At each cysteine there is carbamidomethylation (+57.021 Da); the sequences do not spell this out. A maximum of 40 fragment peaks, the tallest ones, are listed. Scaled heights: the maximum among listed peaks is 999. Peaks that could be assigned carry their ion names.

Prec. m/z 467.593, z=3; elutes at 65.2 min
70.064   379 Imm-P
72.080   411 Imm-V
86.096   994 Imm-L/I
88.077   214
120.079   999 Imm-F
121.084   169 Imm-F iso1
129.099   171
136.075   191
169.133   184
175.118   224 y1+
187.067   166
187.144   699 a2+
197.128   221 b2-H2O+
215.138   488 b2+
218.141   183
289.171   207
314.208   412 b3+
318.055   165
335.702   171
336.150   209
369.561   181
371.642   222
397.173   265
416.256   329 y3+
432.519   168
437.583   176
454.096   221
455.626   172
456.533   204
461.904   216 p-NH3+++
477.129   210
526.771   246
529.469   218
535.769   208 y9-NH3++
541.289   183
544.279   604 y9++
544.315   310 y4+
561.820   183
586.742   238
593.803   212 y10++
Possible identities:
* TLVPPSDFQQLR (90%)
Chemical formula: C63H101N17O19
Calculated monoisotopic mass: 1399.7460 Da
Explained intensity: 59%
Bonds covered: 5 of 11
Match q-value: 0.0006
Protein: DUF2267 domain-containing protein (HFX_1777, I3R5H2)
Position in protein: 101-112
Protein's organism: Haloferax mediterranei
Residues the ladder does not order: T1-L2, P4-F8, Q10-L11

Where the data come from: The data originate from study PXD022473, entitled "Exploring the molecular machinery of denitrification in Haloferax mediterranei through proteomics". Source species: Haloferax mediterranei ATCC 33500. The sample: strain: R-4 (ATCC 33500); material: membrane fraction (detergent micelles); genotype: wild type; treatment: anaerobic with 50 mM nitrate (denitrifying); time: 6 days anaerobic incubation; medium: 20% salt water with 0.5% yeast extract; extract: Triton X-100 solubilised membrane proteins; method: reversed-phase peptide LC, positive ESI QTOF, Auto MS/MS. Digest: trypsin. Fragmented by CID.